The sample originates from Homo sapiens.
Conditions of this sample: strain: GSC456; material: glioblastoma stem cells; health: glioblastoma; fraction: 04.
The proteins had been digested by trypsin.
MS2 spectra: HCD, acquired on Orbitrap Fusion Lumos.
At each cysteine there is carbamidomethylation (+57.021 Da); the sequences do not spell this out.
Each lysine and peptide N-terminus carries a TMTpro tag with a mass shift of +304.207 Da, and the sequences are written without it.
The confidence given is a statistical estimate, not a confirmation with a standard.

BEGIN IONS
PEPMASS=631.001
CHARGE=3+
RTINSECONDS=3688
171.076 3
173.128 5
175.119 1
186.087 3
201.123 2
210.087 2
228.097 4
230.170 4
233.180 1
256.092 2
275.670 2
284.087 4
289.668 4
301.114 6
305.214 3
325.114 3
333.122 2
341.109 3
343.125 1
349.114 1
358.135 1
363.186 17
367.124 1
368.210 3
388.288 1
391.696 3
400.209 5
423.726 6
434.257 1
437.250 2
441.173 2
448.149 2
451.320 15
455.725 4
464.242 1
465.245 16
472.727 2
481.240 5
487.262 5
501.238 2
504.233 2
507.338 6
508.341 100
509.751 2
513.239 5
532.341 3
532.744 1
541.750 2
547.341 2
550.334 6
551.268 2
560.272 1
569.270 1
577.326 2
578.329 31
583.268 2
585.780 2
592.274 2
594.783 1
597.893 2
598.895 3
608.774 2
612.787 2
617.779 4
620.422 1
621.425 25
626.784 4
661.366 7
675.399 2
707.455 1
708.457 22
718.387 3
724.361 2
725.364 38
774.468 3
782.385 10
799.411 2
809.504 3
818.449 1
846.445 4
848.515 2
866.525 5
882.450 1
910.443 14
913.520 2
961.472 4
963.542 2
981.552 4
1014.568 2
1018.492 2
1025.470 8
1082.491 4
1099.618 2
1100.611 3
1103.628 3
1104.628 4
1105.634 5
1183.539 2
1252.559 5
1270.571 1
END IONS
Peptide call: CIM[Oxidation]GQDGTSLGK, 0.99
Theoretical neutral mass: 1889.9836 Da
Explained intensity: 67%
Protein match: Serine palmitoyltransferase 2 (SPTLC2, O15270)
Residues: 425-436
Organism: Homo sapiens
Neutral mass: 1889.981 Da
Stretches of unproven order: none
Peak assignments:
int. SL-28	173.128
int. GQ	186.087
int. SL	201.123
int. GQD	301.114
whole tag	305.214
int. M[Oxidation]GQ	333.122
int. GQDG	358.135
a1	437.250
int. M[Oxidation]GQD	448.149
y1	451.320
b1	465.245
y2	508.341
a2	550.334
b2	578.329
y3	621.425
b3-64	661.366
y4	708.457
b4-64	718.387
b3	725.364
b4	782.385
y5	809.504
b5-64	846.445
y6-18	848.515
y6	866.525
a5	882.450
b5	910.443
b6-64	961.472
y7-18	963.542
y7	981.552
b7-64	1018.492
b6	1025.470
b7	1082.491
b8	1183.539
b9-18	1252.559
b9	1270.571